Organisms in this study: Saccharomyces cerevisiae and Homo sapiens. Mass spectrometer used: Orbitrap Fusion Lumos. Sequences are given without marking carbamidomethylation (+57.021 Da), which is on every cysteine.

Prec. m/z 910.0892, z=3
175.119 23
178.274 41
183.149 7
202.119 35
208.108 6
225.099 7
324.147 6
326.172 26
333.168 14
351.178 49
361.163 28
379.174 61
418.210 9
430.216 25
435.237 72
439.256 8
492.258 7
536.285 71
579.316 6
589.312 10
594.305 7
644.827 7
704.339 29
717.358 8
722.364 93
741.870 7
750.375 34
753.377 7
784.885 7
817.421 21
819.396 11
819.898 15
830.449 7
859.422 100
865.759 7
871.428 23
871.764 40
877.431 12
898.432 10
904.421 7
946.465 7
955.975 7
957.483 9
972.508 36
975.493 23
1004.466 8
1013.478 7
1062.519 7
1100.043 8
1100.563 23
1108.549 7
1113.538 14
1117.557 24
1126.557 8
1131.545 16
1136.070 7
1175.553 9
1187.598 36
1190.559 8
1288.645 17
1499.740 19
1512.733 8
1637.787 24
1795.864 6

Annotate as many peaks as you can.
175.119 is y1, 225.099 is int SH, 324.147 is int HW, 326.172 is int PLD, 351.178 is a4, 361.163 is b4-H2O, 379.174 is b4, 418.210 is y3-NH3, 430.216 is y6 2+, 435.237 is y3, 439.256 is int PLDL, 536.285 is y4, 589.312 is b6, 594.305 is y9 2+, 644.827 is y10 2+, 704.339 is b7, 722.364 is y5, 750.375 is y12 2+, 784.885 is y13-H3PO4 2+, 817.421 is b8, 859.422 is y6, 877.431 is parent-H3PO4 3+, 904.421 is parent-NH3 3+, 957.483 is b10-H2O, 972.508 is y7, 975.493 is b10, 1062.519 is b11, 1100.563 is y8, 1126.557 is y20-H3PO4 2+, 1131.545 is b12-H3PO4, 1175.553 is y20 2+, 1187.598 is y9, 1288.645 is y10, 1499.740 is y12

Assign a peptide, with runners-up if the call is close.
GPSHPLDLGTSS(ph)PNTSQIHWTPYR (0.95)

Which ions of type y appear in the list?
y1, y3, y4, y5, y6, y7, y8, y9, y10, y12 and y20.

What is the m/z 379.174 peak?
That's b4 at m/z 379.174, in other words the first 4 residues (GPSH), charge 1+.

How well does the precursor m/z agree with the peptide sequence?
The theoretical m/z is 910.0887, which gives an error of +0.6 ppm.